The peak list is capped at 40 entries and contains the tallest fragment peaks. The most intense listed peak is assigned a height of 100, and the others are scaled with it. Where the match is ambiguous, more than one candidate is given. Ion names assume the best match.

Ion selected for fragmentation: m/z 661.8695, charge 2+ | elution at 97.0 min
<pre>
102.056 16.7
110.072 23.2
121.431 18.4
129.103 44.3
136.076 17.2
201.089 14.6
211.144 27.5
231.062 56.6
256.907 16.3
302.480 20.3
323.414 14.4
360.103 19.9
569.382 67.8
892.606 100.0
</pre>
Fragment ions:
569.382,y5
892.606,y8 +PLI
231.062,b2 +DD
360.103,b3 +E
201.089,int. EA
211.144,int. PL
102.056,Imm-E
Plausible peptides:
#1 DDEAPLIPILAR	90%
Modifications: none | Calculated monoisotopic mass: 1321.7242 Da | Precursor mass error: +0.2 ppm | Explained intensity: 66% | Bonds covered: 4 of 11 | Residues whose order the peaks leave open: P5-I7, P8-R12

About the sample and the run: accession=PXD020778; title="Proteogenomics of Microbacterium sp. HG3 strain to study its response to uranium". The specimen is from Microbacterium sp. Protein digestion was performed with trypsin. The peptides were measured on Q Exactive HF.